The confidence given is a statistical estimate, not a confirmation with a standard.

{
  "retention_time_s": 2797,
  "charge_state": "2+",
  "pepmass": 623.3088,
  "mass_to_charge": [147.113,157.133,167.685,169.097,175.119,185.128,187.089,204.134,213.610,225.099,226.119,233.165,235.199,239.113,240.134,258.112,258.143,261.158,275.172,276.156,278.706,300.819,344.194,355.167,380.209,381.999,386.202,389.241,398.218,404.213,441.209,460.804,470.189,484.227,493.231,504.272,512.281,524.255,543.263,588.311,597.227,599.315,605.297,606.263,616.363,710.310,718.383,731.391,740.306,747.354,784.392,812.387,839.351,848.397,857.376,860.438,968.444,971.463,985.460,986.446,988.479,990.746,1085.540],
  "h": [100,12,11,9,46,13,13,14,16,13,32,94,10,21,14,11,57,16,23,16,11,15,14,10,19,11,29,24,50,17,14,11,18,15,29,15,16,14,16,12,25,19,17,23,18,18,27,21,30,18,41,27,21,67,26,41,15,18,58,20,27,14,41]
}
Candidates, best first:
1) FIHTNEDLEK (99%)
Precursor mass error: -0.5 ppm | Bonds covered: 7 of 9 | Observed mass: 1244.603 Da
Peak annotations: 147.113 -> y1+, 276.156 -> y2+, 389.241 -> y3+, 504.272 -> y4+, 747.354 -> y6+, 848.397 -> y7+, 985.460 -> y8+, 493.231 -> y8++, 261.158 -> b2+, 398.218 -> b3+, 857.376 -> b7+, 258.143 -> y2-H2O+, 968.444 -> y8-NH3+, 484.227 -> y8-H2O++, 380.209 -> b3-H2O+, 233.165 -> a2+, 239.113 -> HT internal

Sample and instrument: The material is from Rattus norvegicus. Sample details: strain: Sprague-Dawley; material: liver; treatment: disulfiram; dose: 100 mg/kg body weight; medium: standard diet; time: 12 weeks. Protease: trypsin. Spectra were recorded on Q Exactive using HCD fragmentation.